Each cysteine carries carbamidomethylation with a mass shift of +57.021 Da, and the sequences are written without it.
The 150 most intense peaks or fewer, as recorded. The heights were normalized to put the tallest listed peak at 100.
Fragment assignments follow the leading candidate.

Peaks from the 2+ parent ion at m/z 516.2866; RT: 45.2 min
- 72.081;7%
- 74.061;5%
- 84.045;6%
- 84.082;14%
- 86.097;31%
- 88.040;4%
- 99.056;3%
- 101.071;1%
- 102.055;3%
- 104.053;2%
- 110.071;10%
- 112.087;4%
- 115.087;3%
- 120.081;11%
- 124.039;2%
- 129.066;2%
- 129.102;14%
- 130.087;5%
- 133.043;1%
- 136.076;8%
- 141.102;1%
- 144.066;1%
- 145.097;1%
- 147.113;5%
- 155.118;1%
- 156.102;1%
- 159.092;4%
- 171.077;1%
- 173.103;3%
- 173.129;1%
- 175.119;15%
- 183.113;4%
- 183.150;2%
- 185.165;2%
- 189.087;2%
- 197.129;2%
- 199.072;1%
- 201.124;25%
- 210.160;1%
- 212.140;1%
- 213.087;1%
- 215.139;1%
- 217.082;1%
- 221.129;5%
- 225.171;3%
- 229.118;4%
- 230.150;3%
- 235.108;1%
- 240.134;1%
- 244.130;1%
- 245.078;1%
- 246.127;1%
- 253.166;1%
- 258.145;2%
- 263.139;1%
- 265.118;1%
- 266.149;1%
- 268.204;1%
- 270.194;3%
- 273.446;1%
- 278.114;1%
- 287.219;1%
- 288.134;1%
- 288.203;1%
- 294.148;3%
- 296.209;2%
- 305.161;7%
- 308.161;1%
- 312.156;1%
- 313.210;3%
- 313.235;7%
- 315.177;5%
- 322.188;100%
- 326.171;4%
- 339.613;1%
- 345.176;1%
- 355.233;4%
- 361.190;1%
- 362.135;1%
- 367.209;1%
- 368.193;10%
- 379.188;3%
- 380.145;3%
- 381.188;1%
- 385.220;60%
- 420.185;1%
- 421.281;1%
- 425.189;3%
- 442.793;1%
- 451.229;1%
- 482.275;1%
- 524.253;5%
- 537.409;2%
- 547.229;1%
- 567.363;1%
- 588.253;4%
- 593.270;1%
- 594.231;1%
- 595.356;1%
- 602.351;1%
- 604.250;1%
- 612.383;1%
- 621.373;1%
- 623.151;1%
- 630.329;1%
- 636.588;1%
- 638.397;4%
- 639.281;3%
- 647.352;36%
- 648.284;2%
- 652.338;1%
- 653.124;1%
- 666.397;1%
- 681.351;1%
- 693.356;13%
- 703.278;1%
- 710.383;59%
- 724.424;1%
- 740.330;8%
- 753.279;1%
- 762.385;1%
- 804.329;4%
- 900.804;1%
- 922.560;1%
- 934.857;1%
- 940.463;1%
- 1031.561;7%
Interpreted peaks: immonium L/I (86.10), immonium D (88.04), immonium R-NH3 (112.09), immonium F (120.08), y1 (175.12), internal DP (213.09), b2-NH3 (253.17), b2 (270.19), y2-NH3 (305.16), y5-H2O(2+) (315.18), y2 (322.19), internal LDP (326.17), b3-H2O (367.21), b3-NH3 (368.19), b3 (385.22), y3-NH3 (420.19), b4 (482.28), a5 (567.36), b5 (595.36), y5-NH3 (630.33), y5 (647.35), b6-NH3 (693.36), b6 (710.38), y6 (762.39), precursor (1031.56)
Candidate sequences:
#1 RLDPLDFR | 99%
Formula: C46H74N14O13 | Monoisotopic mass: 1030.5560 Da | Backbone bonds with an ion: 6 of 7 | Neutral mass: 1030.559 Da
Another precursor seems to contribute: DLTDYMM(ox)K (2+), giving y1 (147.11), b2 (229.12), y2 (294.15), y3 (425.19), y4 (588.25), y5 (703.28), y6 (804.33)

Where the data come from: In terms of species, the sample is from Schistosoma mansoni. Recorded for this sample: material: esophageal fragment; time: adult, 45 days after mouse infection. The proteins had been digested by trypsin.